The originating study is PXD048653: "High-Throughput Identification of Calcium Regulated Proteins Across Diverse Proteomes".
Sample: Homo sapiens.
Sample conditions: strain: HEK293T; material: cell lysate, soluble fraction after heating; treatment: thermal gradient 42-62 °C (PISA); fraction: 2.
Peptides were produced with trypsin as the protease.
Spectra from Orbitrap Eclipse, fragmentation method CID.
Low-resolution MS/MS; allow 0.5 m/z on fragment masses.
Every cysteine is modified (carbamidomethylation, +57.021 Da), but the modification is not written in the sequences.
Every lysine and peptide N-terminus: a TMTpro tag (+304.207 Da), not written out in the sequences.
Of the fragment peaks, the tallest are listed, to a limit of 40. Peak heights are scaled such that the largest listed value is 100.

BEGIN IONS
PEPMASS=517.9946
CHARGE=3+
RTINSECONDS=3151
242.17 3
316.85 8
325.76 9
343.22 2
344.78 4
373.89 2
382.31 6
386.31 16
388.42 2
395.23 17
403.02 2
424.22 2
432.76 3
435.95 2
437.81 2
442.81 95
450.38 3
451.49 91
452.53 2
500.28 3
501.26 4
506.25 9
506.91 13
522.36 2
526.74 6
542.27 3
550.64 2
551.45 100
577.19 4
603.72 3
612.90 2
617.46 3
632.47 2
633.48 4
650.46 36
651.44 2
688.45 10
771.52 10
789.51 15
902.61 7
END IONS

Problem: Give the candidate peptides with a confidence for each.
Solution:
#1 IQAATLQAK	near certain

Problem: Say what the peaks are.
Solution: [(325.76, "y3++"), (344.78, "b4++"), (382.31, "y4++"), (386.31, "b5-H2O++"), (395.23, "b5++"), (432.76, "y5++"), (442.81, "b6-H2O++"), (451.49, "y1"), (452.53, "y1 13C"), (506.91, "b7-H2O++"), (522.36, "y2"), (551.45, "b8++"), (617.46, "b3"), (633.48, "y3-NH3"), (650.46, "y3"), (651.44, "y3 13C"), (688.45, "b4"), (771.52, "b5-H2O"), (789.51, "b5"), (902.61, "b6")]